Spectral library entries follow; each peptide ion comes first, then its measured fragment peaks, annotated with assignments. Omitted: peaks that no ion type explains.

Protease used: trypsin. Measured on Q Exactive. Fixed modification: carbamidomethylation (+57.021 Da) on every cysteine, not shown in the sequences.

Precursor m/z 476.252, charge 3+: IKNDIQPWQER
[
101.071;33.4 "imm(Q)"
102.055;5.0 "imm(E)"
159.091;12.4 "imm(W)"
175.118;16.2 "y1"
242.185;3.9 "b2"
304.161;5.1 "y2"
343.159;5.7 "internal NDI"
358.177;18.9 "y5++"
432.216;25.7 "y3"
471.256;28.4 "b4"
584.345;4.8 "b5"
618.297;20.3 "y4"
712.397;3.4 "b6"
715.351;100.0 "y5"
826.379;9.8 "y6-NH3"
843.398;3.6 "y6"
]
Assignment confidence: 99%

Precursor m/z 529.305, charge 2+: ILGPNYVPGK
[
84.081;10.4 "imm(K-NH3)"
86.097;100.0 "imm(L/I)"
87.056;2.5 "imm(N)"
127.086;2.0 "internal GP-CO"
129.102;14.5 "y1-H2O"
136.075;13.8 "imm(Y)"
147.112;9.3 "y1"
155.081;3.5 "internal GP"
171.113;2.1 "internal LG"
199.180;45.0 "a2"
204.133;5.7 "y2"
212.101;2.6 "internal PN"
227.174;10.9 "b2"
284.195;1.9 "b3"
301.186;35.7 "y3"
387.709;6.1 "y7++"
400.255;5.9 "y4"
472.758;2.8 "y9++"
677.354;2.2 "y6"
831.433;17.3 "y8"
944.512;6.8 "y9"
]
Assignment confidence: 99%

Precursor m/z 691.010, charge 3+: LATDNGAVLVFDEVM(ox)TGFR
[
157.134;58.0 "a2"
175.119;100.0 "y1"
185.128;29.4 "b2"
228.135;81.7 "internal GAV"
341.221;21.5 "internal GAVL"
362.171;18.3 "internal VFD"
379.207;44.1 "y3"
392.146;24.8 "internal FDE"
480.258;74.5 "y4"
563.295;67.4 "y5-CH4SO"
627.292;94.1 "y5"
724.361;52.8 "b8-H2O"
725.349;26.0 "b8-NH3"
726.361;68.5 "y6"
742.375;74.4 "b8"
791.403;63.9 "y7-CH4SO"
838.438;51.1 "b9-NH3"
906.434;60.6 "y8-CH4SO"
970.432;54.8 "y8"
971.435;56.8 "y8 13C"
1053.504;90.4 "y9-CH4SO"
1117.495;86.7 "y9"
1216.572;19.7 "y10"
]
Assignment confidence: 99%